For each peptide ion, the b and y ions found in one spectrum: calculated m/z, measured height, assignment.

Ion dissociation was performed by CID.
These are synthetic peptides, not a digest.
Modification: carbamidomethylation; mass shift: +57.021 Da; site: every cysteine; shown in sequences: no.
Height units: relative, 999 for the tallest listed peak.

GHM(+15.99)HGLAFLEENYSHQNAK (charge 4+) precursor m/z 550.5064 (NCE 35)
179.41[5] b5^3, 195.09[13] b2, 217.10[9] b6^3, 218.15[8] y2, 228.79[8] y6^3, 230.63[5] y4^2, 240.09[35] b4^2, 268.61[37] b5^2,
283.14[5] y7^3, 299.16[14] y5^2, 321.15[5] y8^3, 325.15[232] b6^2, 327.50[4] b9^3, 332.19[25] y3, 342.12[30] b3, 342.67[30] y6^2,
360.67[307] b7^2, 364.17[6] y9^3, 370.51[8] b10^3, 407.18[20] y10^3, 413.53[22] b11^3, 434.20[275] b8^2, 444.88[65] y11^3, 460.25[49] y4,
479.18[71] b4, 481.23[116] y8^2, 490.74[257] b9^2, 493.90[118] y12^3, 534.91[412] b14^3, 536.20[61] b5, 555.26[25] b10^2, 555.27[25] y14^3,
574.28[26] y15^3, 580.59[25] b15^3, 597.31[76] y5, 610.27[396] y10^2, 619.78[78] b11^2, 619.97[78] y16^3, 623.28[10] b16^3, 649.29[84] b6,
661.29[999] b17^3, 666.81[578] y11^2, 668.98[190] y17^3, 676.81[115] b12^2, 684.34[101] y6, 684.97[76] b18^3, 714.67[13] y18^3, 720.32[92] b7,
740.35[471] y12^2, 758.34[48] b13^2, 775.87[556] y13^2, 832.41[30] y14^2, 847.41[21] y7, 860.92[39] y15^2, 867.39[41] b8, 870.38[11] b15^2,
929.45[4] y16^2, 934.41[5] b16^2, 961.45[18] y8, 980.48[9] b9, 1090.49[9] y9, 1109.52[1] b10, 1219.53[6] y10, 1352.61[1] b12

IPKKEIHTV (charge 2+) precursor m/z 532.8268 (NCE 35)
211.14[43] b2, 219.13[91] y2, 299.66[3] y5^2, 339.24[104] b3, 355.23[13] b6^2, 356.19[39] y3, 423.76[265] b7^2, 427.76[401] y7^2,
467.33[325] b4, 469.28[72] y4, 474.29[586] b8^2, 476.28[999] y8^2, 596.38[78] b5, 598.32[56] y5, 709.46[68] b6, 726.41[141] y6,
846.52[146] b7, 854.51[122] y7, 951.56[19] y8

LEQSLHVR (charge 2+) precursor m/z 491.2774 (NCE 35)
175.12[114] y1, 243.13[279] b2, 262.67[7] y4^2, 274.19[205] y2, 306.18[9] y5^2, 370.21[524] y6^2, 371.19[103] b3, 404.22[4] b7^2,
411.25[481] y3, 434.74[289] y7^2, 458.22[61] b4, 524.33[226] y4, 571.31[55] b5, 611.36[614] y5, 708.37[161] b6, 739.42[999] y6,
807.44[188] b7, 868.46[66] y7

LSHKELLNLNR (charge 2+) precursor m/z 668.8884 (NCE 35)
201.12[10] b2, 289.16[51] y2, 315.19[14] y5^2, 338.18[175] b3, 354.71[7] b6^2, 402.25[60] y3, 411.25[17] b7^2, 436.25[2] y7^2,
466.28[189] b4, 468.27[21] b8^2, 500.30[103] y8^2, 516.29[348] y4, 568.83[999] y9^2, 595.32[238] b5, 612.35[258] y10^2, 629.37[411] y5,
708.40[140] b6, 742.46[363] y6, 821.49[190] b7, 871.50[978] y7, 935.53[56] b8, 999.59[473] y8, 1048.61[125] b9, 1136.65[23] y9,
1162.66[42] b10, 1223.69[5] y10

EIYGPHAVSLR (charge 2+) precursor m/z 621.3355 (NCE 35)
175.12[5] y1, 243.13[36] b2, 273.17[1] y5^2, 288.20[15] y2, 341.70[81] y6^2, 349.17[1] b6^2, 375.24[134] y3, 390.23[122] y7^2,
406.20[8] b3, 418.74[184] y8^2, 434.22[5] b8^2, 463.22[15] b4, 474.30[155] y4, 500.27[999] y9^2, 534.28[8] b10^2, 545.34[216] y5,
556.81[124] y10^2, 560.27[2] b5, 682.40[66] y6, 697.33[37] b6, 768.37[54] b7, 779.45[274] y7, 836.47[332] y8, 867.44[71] b8,
954.47[12] b9, 999.54[208] y9, 1067.55[29] b10, 1112.62[1] y10